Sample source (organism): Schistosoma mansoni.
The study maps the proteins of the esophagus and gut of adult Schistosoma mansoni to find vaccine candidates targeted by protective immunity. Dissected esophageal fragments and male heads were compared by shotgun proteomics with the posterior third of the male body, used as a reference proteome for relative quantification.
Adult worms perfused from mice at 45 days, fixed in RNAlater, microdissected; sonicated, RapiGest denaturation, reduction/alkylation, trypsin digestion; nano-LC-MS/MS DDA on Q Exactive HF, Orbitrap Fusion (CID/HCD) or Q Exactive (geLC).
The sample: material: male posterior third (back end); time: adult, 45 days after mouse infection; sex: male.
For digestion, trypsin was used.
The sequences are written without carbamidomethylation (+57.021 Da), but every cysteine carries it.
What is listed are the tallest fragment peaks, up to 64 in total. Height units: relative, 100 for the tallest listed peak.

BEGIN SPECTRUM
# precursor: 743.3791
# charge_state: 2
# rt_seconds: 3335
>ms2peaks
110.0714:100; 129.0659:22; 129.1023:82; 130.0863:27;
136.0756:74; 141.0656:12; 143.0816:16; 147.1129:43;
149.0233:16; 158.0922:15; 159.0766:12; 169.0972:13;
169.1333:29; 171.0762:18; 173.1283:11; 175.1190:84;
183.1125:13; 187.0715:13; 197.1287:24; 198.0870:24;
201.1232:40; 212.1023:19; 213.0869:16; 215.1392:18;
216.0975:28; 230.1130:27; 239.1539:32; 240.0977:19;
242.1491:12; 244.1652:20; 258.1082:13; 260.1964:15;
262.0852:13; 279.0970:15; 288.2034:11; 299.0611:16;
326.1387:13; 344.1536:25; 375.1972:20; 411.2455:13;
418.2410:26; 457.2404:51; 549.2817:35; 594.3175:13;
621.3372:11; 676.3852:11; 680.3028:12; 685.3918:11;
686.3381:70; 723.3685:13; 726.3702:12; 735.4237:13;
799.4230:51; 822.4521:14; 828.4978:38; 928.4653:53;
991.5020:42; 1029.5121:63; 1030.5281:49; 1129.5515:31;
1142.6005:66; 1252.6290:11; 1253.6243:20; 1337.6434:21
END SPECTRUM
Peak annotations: y1 +R (175.1190), y4 +AAT (418.2410), y5 +M (549.2817), y6 +H (686.3381), y7 +L (799.4230), y8 +E (928.4653), y9 +T (1029.5121), y10 +L (1142.6005), b2 +NT (216.0975), b3 +Q (344.1536), b4 +L (457.2404), y1-NH3 (158.0922), y11-NH3 (1253.6243), b2-H2O (198.0870), internal-AA (143.0816), internal-LT-H2O (197.1287), internal-TQ-H2O (212.1023), internal-LT (215.1392), internal-TQ (230.1130), internal-QL (242.1491), immonium H (110.0714)
Best candidate: NTQLTELHMAATR
Certainty: almost certain
Other contenders: n/a
PTMs: none; Chemical formula: C61H104N20O21S; Calculated monoisotopic mass: 1484.7406 Da; Mass error: +2.1 ppm; Explained intensity: 47%; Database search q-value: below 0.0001; From protein: Putative tropomodulin (G4VJX4); Position in protein: 230-242; Species: Schistosoma mansoni; Precursor neutral mass: 1484.744 Da